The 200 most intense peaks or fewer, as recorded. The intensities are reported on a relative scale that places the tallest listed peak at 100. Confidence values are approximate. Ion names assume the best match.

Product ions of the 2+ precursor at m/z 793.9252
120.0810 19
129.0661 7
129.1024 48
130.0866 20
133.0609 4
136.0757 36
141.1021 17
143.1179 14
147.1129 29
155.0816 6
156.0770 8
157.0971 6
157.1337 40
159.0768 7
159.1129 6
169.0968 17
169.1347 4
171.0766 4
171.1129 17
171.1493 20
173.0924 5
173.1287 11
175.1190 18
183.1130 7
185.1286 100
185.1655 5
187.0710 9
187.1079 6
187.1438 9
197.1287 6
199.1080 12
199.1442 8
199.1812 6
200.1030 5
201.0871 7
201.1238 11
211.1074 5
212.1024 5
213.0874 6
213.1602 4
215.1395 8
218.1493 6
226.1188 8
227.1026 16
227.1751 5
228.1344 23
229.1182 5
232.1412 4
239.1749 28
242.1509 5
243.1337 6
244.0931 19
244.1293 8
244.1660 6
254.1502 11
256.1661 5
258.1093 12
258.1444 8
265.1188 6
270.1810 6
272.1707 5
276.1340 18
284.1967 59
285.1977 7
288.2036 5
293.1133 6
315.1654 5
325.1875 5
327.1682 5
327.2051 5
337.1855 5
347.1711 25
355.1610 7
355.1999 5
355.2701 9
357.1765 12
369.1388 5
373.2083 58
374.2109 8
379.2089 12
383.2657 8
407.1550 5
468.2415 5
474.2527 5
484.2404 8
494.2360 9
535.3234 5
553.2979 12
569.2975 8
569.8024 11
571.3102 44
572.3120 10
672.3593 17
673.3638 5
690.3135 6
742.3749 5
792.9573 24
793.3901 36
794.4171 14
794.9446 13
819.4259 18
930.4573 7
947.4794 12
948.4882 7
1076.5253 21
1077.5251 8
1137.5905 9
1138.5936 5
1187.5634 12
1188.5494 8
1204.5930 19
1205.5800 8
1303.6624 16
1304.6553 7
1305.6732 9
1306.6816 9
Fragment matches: 147.1129 (y(1) +K); 373.2083 (y(3) +PE); 474.2527 (y(4) +T); 571.3102 (y(5) +P); 672.3593 (y(6) +T); 819.4259 (y(7) +F); 947.4794 (y(8) +Q); 1076.5253 (y(9) +E); 1204.5930 (y(10) +Q); 1303.6624 (y(11) +V); 185.1286 (b(2) +IA); 284.1967 (b(3) +V); 383.2657 (b(4) +V); 129.1024 (y(1)-18); 130.0866 (y(1)-17); 258.1444 (y(2)-18); 355.1999 (y(3)-18); 553.2979 (y(5)-18); 930.4573 (y(8)-17); 1187.5634 (y(10)-17); 157.1337 (a(2)); 355.2701 (a(4)); 143.1179 (internal-AV-28); 171.1129 (internal-AV); 171.1493 (internal-VV-28); 199.1080 (internal-TP); 199.1442 (internal-VV); 227.1026 (internal-PE); 228.1344 (internal-VQ); 258.1093 (internal-QE); 270.1810 (internal-AVV); 276.1340 (internal-QF); 327.2051 (internal-VVQ); 357.1765 (internal-VQE); 120.0810 (imm F); 285.1977 (b(3) M+1); 374.2109 (y(3) M+1); 572.3120 (y(5) M+1); 673.3638 (y(6) M+1); 948.4882 (y(8) M+1); 1077.5251 (y(9) M+1); 1304.6553 (y(11) M+1)
Leading candidate: IAVVQEQFTPTPEK, very high
Calculated mass: 1585.8352 Da
Share of listed intensity explained: 55%
Bonds covered: 11 of 13
Measured neutral mass: 1585.836 Da
Termini: one end was not made by the enzyme
Residues the ladder does not order: I1-A2, P12-E13

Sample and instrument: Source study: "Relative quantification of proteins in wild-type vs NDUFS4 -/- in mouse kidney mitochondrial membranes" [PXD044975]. The sample was prepared from Mus musculus. Experimental condition: material: kidney mitochondrial membranes; genotype: wild type; health: healthy; time: age 4-5 weeks. The protease here was trypsin. The instrument was Q Exactive HF, and the fragmentation method was HCD.